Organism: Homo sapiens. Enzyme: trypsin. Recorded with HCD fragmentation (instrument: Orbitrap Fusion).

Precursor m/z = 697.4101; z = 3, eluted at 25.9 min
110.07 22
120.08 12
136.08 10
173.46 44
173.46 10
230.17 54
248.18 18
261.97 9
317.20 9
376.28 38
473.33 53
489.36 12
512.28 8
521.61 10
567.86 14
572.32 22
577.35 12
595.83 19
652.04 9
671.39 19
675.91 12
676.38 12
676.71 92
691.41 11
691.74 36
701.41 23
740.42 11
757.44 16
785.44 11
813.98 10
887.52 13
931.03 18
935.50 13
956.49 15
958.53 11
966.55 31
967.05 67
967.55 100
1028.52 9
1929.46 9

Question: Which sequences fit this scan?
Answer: [+229.1629]-SFLYSELSNK[+229.1629]SK[+229.1629]
Certainty: firm, 99%

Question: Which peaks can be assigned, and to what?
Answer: 376.28 y(1)+, 567.86 y(6)++, 675.91 y(8)++, 757.44 y(9)++, 813.98 y(10)++, 887.52 y(11)++, 317.20 b(1)+, 577.35 b(3)+, 740.42 b(4)+, 956.49 b(6)+, 691.41 precursor-H2O+++, 691.74 precursor-NH3+++, 120.08 imm F, 136.08 imm Y, 230.17 tag ion

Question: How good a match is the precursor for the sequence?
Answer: With a calculated m/z of 697.4082, the error comes to +2.7 ppm.

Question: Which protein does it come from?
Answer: A-kinase anchor protein 4 (AKAP4, Q5JQC9), residues 300 to 311.

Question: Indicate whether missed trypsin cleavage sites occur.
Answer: 1; cleavage was missed after K10.